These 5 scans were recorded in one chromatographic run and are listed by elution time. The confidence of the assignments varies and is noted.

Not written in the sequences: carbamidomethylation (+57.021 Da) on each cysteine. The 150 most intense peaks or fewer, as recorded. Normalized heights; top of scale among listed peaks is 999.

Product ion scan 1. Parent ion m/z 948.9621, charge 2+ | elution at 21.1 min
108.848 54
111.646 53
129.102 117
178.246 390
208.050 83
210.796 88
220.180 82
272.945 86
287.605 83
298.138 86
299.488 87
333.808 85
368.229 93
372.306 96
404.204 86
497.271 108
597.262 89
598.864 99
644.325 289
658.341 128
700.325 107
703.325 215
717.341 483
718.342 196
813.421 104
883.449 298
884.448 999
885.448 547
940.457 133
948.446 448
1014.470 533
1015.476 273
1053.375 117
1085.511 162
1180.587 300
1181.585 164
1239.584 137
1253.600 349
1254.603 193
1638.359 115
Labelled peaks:
717.34 → y_6
1014.47 → y_9
1085.51 → y_10
1253.60 → y_12
644.33 → b_5
883.45 → b_8
1180.59 → b_11
129.10 → y_1-H2O
368.23 → b_3-H2O
497.27 → b_4-H2O
940.46 → precursor-NH3²⁺
298.14 → EPA internal
718.34 → y_6+i
1015.48 → y_9+i
1181.59 → b_11+i
1254.60 → y_12+i
Best hit: KKEEEPAAPAEPSNE(me)EK [20%]; or KKEEEPAAPAEPSNEE(me)K [20%]
Positional isomers that this scan does not fully resolve.
Observed mass: 1895.910 Da

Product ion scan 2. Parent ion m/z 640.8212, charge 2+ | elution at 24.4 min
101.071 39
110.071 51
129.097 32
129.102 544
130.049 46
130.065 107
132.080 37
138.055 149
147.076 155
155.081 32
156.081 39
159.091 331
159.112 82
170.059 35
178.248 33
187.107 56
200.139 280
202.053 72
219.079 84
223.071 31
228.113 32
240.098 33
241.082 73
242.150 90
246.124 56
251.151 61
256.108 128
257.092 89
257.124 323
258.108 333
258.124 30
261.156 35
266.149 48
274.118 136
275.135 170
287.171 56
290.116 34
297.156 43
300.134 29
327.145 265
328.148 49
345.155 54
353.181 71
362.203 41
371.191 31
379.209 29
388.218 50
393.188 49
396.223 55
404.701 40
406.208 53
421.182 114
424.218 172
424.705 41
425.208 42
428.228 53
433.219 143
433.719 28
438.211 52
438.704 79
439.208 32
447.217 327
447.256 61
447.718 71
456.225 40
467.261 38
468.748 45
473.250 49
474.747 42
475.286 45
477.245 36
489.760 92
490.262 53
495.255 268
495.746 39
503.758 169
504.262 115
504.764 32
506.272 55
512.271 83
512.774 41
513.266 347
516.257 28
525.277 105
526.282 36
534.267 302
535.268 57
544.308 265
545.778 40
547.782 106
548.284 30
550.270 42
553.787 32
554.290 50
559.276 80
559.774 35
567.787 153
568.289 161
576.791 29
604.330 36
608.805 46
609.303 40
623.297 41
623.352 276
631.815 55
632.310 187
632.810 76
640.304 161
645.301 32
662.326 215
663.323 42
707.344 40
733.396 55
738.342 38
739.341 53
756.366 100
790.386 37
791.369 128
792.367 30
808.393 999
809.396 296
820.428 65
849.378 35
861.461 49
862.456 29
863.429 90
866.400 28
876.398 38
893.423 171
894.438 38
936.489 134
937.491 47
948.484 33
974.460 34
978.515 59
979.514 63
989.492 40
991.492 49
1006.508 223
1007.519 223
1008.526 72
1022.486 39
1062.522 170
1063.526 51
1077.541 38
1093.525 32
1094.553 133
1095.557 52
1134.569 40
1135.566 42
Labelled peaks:
147.08 → y_1
275.14 → y_2
388.22 → y_3
525.28 → y_4
808.39 → y_7
404.70 → y_7²⁺
936.49 → y_8
468.75 → y_8²⁺
1007.52 → y_9
1094.55 → y_10
547.78 → y_10²⁺
274.12 → b_2
345.16 → b_3
473.25 → b_4
756.37 → b_7
893.42 → b_8
447.22 → b_8²⁺
1006.51 → b_9
503.76 → b_9²⁺
1134.57 → b_10
567.79 → b_10²⁺
130.05 → y_1-NH3
257.12 → y_2-H2O
258.11 → y_2-NH3
371.19 → y_3-NH3
790.39 → y_7-H2O
791.37 → y_7-NH3
256.11 → b_2-H2O
327.15 → b_3-H2O
456.23 → b_4-NH3
739.34 → b_7-NH3
876.40 → b_8-NH3
438.21 → b_8-H2O²⁺
438.70 → b_8-NH3²⁺
559.28 → b_10-NH3²⁺
246.12 → a_2
978.52 → a_9
631.82 → precursor-H2O²⁺
632.31 → precursor-NH3²⁺
200.14 → AK internal
242.15 → LQ internal
251.15 → HL internal
287.17 → SAK internal
379.21 → HLQ internal
421.18 → PADH internal
534.27 → PADHL internal
662.33 → PADHLQ internal
101.07 → immonium Q
110.07 → immonium H
159.09 → immonium W
328.15 → b_3-H2O+i
439.21 → b_8-NH3²⁺+i
447.72 → b_8²⁺+i
504.26 → b_9²⁺+i
504.76 → b_9²⁺+2i
526.28 → y_4+i
535.27 → PADHL internal+i
548.28 → y_10²⁺+i
559.77 → b_10-NH3²⁺+i
568.29 → b_10²⁺+i
632.81 → precursor-NH3²⁺+i
792.37 → y_7-NH3+i
809.40 → y_7+i
937.49 → y_8+i
979.51 → a_9+i
1008.53 → y_9+i
1095.56 → y_10+i
1135.57 → b_10+i
Best hit: WSAKPADHLQQ [99%]
PTMs: none
Taxon: Prevotella intermedia
Observed mass: 1279.628 Da
Specificity: one end was not made by the enzyme

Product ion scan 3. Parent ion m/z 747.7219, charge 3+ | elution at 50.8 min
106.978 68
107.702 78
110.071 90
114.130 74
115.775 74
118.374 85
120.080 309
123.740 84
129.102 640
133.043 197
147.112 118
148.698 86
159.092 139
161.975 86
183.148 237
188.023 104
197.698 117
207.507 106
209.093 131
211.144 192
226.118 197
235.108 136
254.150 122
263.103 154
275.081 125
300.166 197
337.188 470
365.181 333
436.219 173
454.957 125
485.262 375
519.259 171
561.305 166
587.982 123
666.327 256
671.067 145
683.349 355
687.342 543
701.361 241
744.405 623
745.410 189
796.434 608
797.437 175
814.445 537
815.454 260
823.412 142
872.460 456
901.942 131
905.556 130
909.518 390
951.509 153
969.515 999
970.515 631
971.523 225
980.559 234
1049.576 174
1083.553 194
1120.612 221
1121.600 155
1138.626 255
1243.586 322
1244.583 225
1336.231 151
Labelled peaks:
147.11 → y_1
300.17 → y_2
744.41 → y_6
872.46 → y_8
969.52 → y_9
485.26 → y_9²⁺
1083.55 → y_10
1243.59 → y_11
226.12 → b_2
701.36 → b_7
814.45 → b_8
129.10 → y_1-H2O
951.51 → y_9-H2O
209.09 → b_2-NH3
365.18 → b_4-NH3
436.22 → b_5-NH3
683.35 → b_7-H2O
796.43 → b_8-H2O
909.52 → b_9-H2O
980.56 → b_10-H2O
235.11 → FS internal
254.15 → PGV internal
275.08 → CN internal
110.07 → immonium H
120.08 → immonium F
133.04 → immonium C(cam)
745.41 → y_6+i
797.44 → b_8-H2O+i
815.45 → b_8+i
970.52 → y_9+i
971.52 → y_9+2i
1244.58 → y_11+i
Best hit: QPGVATFILACNPGAPFSLH(ox)K [70%]
Observed mass: 2240.144 Da

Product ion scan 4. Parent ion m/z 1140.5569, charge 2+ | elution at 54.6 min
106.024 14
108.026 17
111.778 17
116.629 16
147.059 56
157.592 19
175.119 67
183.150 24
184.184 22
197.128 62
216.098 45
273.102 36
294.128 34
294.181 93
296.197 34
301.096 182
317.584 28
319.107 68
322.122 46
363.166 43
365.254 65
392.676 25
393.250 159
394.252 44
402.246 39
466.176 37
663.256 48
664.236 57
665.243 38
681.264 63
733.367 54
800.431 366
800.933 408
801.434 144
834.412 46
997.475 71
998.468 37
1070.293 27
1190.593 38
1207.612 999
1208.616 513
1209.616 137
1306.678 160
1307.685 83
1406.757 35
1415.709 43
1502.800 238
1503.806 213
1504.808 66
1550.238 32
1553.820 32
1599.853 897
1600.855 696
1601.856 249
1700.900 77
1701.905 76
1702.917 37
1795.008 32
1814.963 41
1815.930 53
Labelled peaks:
175.12 → y_1
402.25 → y_3
733.37 → y_6
834.41 → y_7
997.48 → y_8
1207.61 → y_10
1306.68 → y_11
1502.80 → y_13
1599.85 → y_14
800.43 → y_14²⁺
1700.90 → y_15
319.11 → b_3
466.18 → b_4
681.26 → b_6
1190.59 → y_10-NH3
301.10 → b_3-H2O
663.26 → b_6-H2O
664.24 → b_6-NH3
197.13 → PV internal
216.10 → NT internal
294.18 → PPV internal
296.20 → PVV internal
363.17 → FNT internal
393.25 → PPVV internal
394.25 → PPVV internal+i
665.24 → b_6-NH3+i
800.93 → y_14²⁺+i
801.43 → y_14²⁺+2i
1208.62 → y_10+i
1209.62 → y_10+2i
1307.69 → y_11+i
1503.81 → y_13+i
1504.81 → y_13+2i
1600.86 → y_14+i
1601.86 → y_14+2i
1701.91 → y_15+i
1702.92 → y_15+2i
Best hit: (carb)-GSMFNTPPVVPIYTAMENLR [75%]
Observed mass: 2279.099 Da

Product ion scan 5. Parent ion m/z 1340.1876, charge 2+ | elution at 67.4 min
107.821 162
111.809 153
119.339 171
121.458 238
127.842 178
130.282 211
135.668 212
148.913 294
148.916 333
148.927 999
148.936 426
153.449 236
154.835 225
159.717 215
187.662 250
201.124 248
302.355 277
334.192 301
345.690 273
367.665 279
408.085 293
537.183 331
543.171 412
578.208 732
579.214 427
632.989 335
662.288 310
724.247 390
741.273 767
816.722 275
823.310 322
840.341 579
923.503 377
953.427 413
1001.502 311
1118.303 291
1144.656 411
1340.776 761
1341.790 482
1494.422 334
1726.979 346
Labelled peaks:
1144.66 → y_11
578.21 → b_4
741.27 → b_5
840.34 → b_6
953.43 → b_7
724.25 → b_5-NH3
823.31 → b_6-NH3
579.21 → b_4+i
Best hit: (ac)-QEYDYVLVDTAPVGLVTDTLQIGK [40%]
Observed mass: 2678.361 Da

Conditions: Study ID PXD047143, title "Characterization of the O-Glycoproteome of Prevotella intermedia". Organism(s): Prevotella intermedia ATCC 25611 = DSM 20706. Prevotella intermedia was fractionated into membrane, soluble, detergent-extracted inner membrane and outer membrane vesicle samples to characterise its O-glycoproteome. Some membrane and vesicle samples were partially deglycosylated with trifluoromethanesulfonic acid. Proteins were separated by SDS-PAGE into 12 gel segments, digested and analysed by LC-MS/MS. Conditions of this sample: strain: ATCC 25611. The protease used was trypsin. Instrument = Orbitrap Fusion Lumos.